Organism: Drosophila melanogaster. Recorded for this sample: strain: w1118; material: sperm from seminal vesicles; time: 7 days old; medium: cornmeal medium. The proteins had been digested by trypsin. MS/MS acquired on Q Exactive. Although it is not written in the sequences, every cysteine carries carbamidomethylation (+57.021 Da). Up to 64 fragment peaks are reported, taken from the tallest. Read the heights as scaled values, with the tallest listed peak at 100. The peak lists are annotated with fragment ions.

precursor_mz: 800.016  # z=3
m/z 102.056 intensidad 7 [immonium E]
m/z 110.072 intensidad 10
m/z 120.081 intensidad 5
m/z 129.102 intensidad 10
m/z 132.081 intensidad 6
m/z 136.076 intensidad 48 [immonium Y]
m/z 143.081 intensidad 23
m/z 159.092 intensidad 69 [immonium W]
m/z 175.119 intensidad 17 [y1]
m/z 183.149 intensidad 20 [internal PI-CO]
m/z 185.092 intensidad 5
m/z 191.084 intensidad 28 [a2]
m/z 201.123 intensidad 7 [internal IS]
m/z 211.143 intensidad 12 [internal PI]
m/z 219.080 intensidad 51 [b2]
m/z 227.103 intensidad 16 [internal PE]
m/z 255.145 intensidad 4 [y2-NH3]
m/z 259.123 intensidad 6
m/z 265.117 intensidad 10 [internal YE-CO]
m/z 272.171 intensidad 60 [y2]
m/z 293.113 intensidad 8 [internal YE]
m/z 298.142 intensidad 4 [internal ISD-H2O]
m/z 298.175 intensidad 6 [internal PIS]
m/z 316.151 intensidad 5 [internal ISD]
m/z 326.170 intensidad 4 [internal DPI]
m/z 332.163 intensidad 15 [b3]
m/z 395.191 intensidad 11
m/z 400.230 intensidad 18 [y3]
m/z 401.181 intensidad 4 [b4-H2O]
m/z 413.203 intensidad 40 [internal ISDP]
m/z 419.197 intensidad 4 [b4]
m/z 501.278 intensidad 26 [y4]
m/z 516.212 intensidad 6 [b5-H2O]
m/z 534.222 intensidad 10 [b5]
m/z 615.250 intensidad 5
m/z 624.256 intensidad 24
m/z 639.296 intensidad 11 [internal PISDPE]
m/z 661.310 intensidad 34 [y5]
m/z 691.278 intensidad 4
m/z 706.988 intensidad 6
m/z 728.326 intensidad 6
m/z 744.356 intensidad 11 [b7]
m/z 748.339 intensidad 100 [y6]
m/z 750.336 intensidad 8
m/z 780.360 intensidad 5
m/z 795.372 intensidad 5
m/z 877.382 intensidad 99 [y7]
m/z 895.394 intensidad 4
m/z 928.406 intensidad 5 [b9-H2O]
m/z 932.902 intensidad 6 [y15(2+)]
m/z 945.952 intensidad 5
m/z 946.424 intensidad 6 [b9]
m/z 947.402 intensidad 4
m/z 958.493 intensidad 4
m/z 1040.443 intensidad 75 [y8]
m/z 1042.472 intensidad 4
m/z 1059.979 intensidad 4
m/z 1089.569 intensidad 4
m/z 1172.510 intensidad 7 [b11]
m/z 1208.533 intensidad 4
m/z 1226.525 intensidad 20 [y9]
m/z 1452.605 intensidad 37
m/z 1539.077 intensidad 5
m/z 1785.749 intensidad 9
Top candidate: SMISDPISDPEWYESCTQPR (prob. 0.99)
PTMs: only the fixed ones
Monoisotopic mass: 2397.0253 Da
Share of listed intensity explained: 80%
Organism: Drosophila melanogaster
Observed mass: 2397.026 Da